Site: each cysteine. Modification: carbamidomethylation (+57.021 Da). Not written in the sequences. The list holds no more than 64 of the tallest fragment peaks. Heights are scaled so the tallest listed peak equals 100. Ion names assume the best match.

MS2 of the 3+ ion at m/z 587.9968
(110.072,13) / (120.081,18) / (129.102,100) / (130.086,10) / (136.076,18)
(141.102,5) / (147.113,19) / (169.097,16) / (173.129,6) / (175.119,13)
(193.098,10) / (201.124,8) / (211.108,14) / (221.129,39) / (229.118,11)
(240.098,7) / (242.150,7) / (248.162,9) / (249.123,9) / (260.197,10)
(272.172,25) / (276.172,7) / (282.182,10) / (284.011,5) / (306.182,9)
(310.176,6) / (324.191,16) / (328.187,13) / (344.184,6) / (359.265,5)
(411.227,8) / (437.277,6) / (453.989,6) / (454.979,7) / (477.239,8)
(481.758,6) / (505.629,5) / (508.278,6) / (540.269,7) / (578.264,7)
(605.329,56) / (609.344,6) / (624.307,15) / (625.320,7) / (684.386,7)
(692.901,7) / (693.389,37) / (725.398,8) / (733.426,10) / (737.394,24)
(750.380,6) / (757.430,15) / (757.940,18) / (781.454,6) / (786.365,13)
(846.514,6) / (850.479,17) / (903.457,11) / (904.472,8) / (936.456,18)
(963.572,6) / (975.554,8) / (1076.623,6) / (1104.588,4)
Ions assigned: y(1) +K at 147.113, y(2) +Y at 310.176, y(3) +T at 411.227, y(4) +P at 508.278, y(5) +P at 605.329, y(6) +K at 733.426, y(7) +L at 846.514, y(8) +E at 975.554, y(9) +Q[+0.9840] at 1104.588, y(10)++ +I at 609.344, y(12)++ +PA at 693.389, y(13)++ +K at 757.430, b(2) +TF at 249.123, y(1)-H2O at 129.102, y(1)-NH3 at 130.086, y(12)-H2O++ at 684.386, a(2) at 221.129, internal PAI at 282.182, internal PAIQ[+0.9840]E at 540.269, imm F at 120.081, imm Y at 136.076
What it could be:
#1 TFKPAIQ[+0.9840]ELKPPTYK (confidence 0.99)
Chemical formula: C84H132N18O23
Monoisotopic mass: 1760.9713 Da
Precursor mass error: -1.5 ppm
Protein: Small ribosomal subunit protein mS22 (MRPS22, P82650)
Protein positions: 90-104
Neutral mass: 1760.969 Da

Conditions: The biological material was derived from Homo sapiens. enzyme=trypsin. Method used for fragmentation: HCD.